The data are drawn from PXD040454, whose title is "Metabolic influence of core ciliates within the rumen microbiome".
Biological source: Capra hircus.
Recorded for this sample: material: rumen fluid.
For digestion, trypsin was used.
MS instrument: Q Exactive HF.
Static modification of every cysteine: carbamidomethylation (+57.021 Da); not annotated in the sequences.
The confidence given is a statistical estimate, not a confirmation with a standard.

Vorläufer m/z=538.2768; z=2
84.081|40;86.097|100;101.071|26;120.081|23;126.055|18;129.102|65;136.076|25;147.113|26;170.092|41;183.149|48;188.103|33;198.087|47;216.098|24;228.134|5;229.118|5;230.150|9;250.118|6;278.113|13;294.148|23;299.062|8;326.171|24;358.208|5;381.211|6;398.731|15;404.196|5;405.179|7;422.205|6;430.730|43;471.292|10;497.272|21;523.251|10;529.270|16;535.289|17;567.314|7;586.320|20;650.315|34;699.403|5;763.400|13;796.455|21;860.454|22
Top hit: QSPIDLQM[+15.9949]K (confidence 99%)
Mods: oxidation on M8
Monoisotopic mass: 1074.5379 Da
Mass error: +1.0 ppm
Explained intensity: 76%
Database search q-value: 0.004
Order not shown by the fragments: Q1-S2
Annotated peaks: [(147.113, "y1+"), (294.148, "y2+"), (422.205, "y3+"), (535.289, "y4+"), (650.315, "y5+"), (763.400, "y6+"), (860.454, "y7+"), (430.730, "y7++"), (216.098, "b2+"), (129.102, "y1-H2O+"), (230.150, "y2-CH4SO+"), (358.208, "y3-CH4SO+"), (404.196, "y3-H2O+"), (405.179, "y3-NH3+"), (471.292, "y4-CH4SO+"), (586.320, "y5-CH4SO+"), (699.403, "y6-CH4SO+"), (796.455, "y7-CH4SO+"), (398.731, "y7-CH4SO++"), (198.087, "b2-H2O+"), (523.251, "b5-H2O+"), (101.071, "a1+"), (188.103, "a2+"), (529.270, "precursor-H2O++"), (229.118, "internal ID"), (326.171, "internal PID"), (567.314, "internal PIDLQ"), (84.081, "immonium K-NH3"), (86.097, "immonium L/I")]